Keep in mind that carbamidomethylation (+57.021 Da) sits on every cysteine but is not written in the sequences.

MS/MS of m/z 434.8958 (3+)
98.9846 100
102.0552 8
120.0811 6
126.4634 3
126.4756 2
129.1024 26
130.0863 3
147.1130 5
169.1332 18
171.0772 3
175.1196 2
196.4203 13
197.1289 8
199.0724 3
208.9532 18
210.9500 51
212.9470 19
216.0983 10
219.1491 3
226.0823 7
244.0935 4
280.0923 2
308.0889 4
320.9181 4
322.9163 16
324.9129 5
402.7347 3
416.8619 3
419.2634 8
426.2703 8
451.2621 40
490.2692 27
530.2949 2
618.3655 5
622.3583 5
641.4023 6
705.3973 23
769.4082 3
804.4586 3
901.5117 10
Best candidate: NEGTPVSKPM(ox)VK (almost certain)
Modifications: oxidation on M10 | Elemental formula: C55H95N15O19S | Share of listed intensity explained: 40% | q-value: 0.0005 | From protein: Aspartate--tRNA ligase, cytoplasmic (SMACR_00193, A0A8S9A0Y6) | Measured neutral mass: 1301.666 Da
Ions assigned:
- E immonium, 102.0552
- y1-H2O, 129.1024
- y1-NH3, 130.0863
- y1, 147.1130
- a2, 216.0983
- b2-H2O, 226.0823
- b2, 244.0935
- y7++, 402.7347
- y8-CH4SO++, 419.2634
- y4-CH4SO, 426.2703
- y8++, 451.2621
- y4, 490.2692
- y10++, 530.2949
- y5, 618.3655
- y6-CH4SO, 641.4023
- y6, 705.3973
- y7, 804.4586
- y8, 901.5117

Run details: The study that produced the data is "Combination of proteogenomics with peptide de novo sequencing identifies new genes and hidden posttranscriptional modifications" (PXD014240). Taxon: Sordaria macrospora. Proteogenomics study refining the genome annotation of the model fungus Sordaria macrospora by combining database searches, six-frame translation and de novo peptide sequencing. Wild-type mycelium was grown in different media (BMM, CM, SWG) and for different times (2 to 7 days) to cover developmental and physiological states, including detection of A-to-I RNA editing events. The sample: strain: R19027 (wild type); genotype: wild type; genome: PRJNA391581; material: mycelium; time: 7 days; medium: BMM liquid medium; method: trypsin digestion, pH 8. Digested with trypsin.